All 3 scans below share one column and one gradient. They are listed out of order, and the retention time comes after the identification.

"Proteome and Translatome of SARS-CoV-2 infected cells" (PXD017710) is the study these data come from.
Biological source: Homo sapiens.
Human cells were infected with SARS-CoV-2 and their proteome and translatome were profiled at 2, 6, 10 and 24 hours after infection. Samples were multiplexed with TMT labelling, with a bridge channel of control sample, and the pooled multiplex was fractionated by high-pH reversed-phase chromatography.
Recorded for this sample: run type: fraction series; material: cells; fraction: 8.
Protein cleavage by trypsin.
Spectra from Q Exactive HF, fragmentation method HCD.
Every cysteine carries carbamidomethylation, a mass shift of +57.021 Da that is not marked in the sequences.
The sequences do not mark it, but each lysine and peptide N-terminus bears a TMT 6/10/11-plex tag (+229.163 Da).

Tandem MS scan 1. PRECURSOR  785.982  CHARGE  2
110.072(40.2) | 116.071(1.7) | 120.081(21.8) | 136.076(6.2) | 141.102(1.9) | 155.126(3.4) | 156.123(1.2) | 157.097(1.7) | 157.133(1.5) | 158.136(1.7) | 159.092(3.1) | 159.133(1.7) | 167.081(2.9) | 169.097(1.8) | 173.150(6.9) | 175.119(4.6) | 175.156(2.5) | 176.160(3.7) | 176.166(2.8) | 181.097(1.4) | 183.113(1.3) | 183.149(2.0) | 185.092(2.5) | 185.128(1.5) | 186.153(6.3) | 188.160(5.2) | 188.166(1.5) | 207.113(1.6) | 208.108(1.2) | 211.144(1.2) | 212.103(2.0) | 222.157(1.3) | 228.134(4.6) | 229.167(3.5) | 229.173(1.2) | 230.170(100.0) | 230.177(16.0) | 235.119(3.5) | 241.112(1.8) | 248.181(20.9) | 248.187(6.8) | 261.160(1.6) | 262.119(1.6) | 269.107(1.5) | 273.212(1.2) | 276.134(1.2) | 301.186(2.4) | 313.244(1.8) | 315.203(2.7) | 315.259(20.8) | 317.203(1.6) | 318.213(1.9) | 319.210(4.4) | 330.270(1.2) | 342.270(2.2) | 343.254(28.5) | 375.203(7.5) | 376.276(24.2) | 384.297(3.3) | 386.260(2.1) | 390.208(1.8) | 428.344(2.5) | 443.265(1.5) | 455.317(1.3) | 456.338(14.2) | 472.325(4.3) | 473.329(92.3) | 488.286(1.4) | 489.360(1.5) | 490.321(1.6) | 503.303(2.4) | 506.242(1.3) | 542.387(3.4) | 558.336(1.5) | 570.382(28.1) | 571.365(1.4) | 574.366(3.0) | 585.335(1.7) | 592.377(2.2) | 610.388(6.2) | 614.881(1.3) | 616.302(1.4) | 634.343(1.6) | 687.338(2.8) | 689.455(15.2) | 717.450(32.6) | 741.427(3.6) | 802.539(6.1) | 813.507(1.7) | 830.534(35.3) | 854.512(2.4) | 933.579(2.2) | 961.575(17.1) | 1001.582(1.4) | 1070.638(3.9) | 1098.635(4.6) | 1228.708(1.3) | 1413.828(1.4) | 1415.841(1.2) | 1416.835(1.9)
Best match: ILNFLMHPK, probability 99%
Assignments:
* 110.072 = imm. H
* 120.081 = imm. F
* 228.134 = int. LN
* 230.170 = cleaved tag
* 235.119 = int. HP
* 241.112 = int. MH-28
* 261.160 = int. FL
* 262.119 = int. NF
* 269.107 = int. MH
* 315.259 = a1
* 343.254 = b1
* 375.203 = int. LNF
* 376.276 = y1
* 428.344 = a2
* 455.317 = y2-18
* 456.338 = b2
* 473.329 = y2
* 488.286 = int. LNFL
* 506.242 = int. NFLM
* 542.387 = a3
* 570.382 = b3
* 592.377 = y3-18
* 610.388 = y3
* 689.455 = a4
* 717.450 = b4
* 741.427 = y4
* 802.539 = a5
* 813.507 = b5-17
* 830.534 = b5
* 854.512 = y5
* 933.579 = a6
* 961.575 = b6
* 1001.582 = y6
* 1070.638 = a7
* 1098.635 = b7
* 1228.708 = y8
Retention time: 114.2 min

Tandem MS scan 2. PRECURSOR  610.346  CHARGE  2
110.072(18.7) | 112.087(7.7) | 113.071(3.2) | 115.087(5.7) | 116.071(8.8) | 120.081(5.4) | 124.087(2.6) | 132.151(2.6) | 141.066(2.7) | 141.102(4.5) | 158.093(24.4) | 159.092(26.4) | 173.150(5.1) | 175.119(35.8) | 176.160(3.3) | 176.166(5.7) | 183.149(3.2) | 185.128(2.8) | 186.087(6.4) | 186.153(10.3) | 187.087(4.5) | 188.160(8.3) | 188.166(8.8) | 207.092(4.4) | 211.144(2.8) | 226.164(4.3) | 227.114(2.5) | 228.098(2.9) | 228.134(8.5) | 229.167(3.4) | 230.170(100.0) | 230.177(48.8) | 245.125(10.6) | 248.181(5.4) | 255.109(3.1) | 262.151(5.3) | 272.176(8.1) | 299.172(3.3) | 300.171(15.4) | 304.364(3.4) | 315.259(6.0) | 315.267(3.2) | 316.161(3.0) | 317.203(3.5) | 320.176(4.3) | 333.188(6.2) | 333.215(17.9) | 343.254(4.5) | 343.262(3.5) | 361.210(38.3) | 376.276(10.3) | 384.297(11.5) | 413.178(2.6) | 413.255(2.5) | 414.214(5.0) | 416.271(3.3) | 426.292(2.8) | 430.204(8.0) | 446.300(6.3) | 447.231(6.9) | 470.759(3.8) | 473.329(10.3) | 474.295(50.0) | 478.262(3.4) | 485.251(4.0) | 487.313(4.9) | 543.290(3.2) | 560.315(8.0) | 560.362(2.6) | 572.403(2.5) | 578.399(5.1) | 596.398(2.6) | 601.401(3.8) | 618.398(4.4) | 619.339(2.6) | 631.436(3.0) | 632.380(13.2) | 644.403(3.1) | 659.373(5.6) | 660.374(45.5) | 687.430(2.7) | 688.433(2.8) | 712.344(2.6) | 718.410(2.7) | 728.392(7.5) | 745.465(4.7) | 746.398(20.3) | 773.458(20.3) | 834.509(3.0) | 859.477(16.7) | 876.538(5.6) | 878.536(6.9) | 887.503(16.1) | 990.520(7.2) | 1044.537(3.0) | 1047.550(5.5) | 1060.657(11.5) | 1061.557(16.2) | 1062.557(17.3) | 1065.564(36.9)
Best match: MLWLNASR, probability 99%
Assignments:
* 112.087 = imm. R-17
* 158.093 = y1-17
* 159.092 = imm. W
* 175.119 = y1
* 230.170 = cleaved tag
* 245.125 = y2-17
* 262.151 = y2
* 299.172 = int. LNA
* 316.161 = y3-17
* 333.188 = y3
* 333.215 = a1
* 361.210 = b1
* 413.255 = int. LWL
* 414.214 = int. WLN
* 430.204 = y4-17
* 446.300 = a2
* 447.231 = y4
* 474.295 = b2
* 485.251 = int. WLNA
* 543.290 = y5-17
* 560.315 = y5
* 632.380 = a3
* 660.374 = b3
* 745.465 = a4
* 746.398 = y6
* 773.458 = b4
* 859.477 = y7
* 887.503 = b5
Retention time: 82.2 min

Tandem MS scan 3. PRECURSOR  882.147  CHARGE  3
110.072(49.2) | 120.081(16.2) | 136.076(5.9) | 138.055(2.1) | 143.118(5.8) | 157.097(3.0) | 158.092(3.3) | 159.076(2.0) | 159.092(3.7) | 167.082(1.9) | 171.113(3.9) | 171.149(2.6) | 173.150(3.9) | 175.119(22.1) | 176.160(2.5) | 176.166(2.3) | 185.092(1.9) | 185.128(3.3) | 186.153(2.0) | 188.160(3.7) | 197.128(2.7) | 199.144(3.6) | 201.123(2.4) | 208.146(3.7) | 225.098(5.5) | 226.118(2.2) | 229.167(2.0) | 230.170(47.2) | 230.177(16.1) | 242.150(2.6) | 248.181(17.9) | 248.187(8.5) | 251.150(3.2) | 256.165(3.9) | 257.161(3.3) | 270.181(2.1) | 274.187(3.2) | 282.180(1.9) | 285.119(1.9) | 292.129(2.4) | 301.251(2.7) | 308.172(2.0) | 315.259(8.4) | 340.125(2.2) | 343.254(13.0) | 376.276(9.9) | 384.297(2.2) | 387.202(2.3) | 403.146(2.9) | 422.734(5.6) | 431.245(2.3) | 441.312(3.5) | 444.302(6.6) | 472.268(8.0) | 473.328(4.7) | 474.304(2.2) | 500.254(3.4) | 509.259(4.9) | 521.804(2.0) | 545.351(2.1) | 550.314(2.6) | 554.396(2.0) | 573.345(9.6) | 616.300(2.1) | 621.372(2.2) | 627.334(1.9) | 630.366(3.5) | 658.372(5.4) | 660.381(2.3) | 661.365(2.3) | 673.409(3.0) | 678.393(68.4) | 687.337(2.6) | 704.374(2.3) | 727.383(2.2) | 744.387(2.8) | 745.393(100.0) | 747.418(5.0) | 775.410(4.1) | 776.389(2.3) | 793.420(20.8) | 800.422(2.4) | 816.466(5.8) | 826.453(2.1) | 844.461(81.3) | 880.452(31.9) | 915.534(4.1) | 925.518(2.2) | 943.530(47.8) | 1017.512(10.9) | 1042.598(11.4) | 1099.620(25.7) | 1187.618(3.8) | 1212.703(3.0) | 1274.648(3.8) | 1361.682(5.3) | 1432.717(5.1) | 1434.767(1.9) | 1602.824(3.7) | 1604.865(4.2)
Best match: ITEGDVVVGIASSGLHSN(deam)GFSLVR, probability 99%
Assignments:
* 110.072 = imm. H
* 120.081 = imm. F
* 143.118 = int. GI-28
* 157.097 = int. VG
* 158.092 = y1-17
* 159.076 = int. AS
* 171.113 = int. GI
* 171.149 = int. VV-28
* 175.119 = y1
* 185.128 = int. IA
* 199.144 = int. VV
* 201.123 = int. SL
* 225.098 = int. HS
* 230.170 = cleaved tag
* 242.150 = int. GIA
* 251.150 = int. LH
* 256.165 = int. VVG
* 257.161 = y2-17
* 270.181 = int. VGI
* 274.187 = y2
* 292.129 = int. GFS
* 308.172 = int. GLH
* 315.259 = a1
* 340.125 = int. HSN(deam)
* 343.254 = b1
* 403.146 = int. TEGD
* 444.302 = b2
* 474.304 = y4
* 500.254 = y9-18^2+
* 509.259 = y9^2+
* 545.351 = a3
* 573.345 = b3
* 621.372 = y5
* 630.366 = b4
* 660.381 = y6-18
* 661.365 = y6-17
* 678.393 = y6
* 727.383 = b5-18
* 745.393 = b5
* 775.410 = y7-18
* 776.389 = y7-17
* 793.420 = y7
* 816.466 = a6
* 826.453 = b6-18
* 844.461 = b6
* 880.452 = y8
* 915.534 = a7
* 925.518 = b7-18
* 943.530 = b7
* 1017.512 = y9
* 1042.598 = b8
* 1099.620 = b9
* 1187.618 = y11
* 1212.703 = b10
* 1274.648 = y12
* 1361.682 = y13
* 1432.717 = y14
* 1602.824 = y16
Retention time: 124.9 min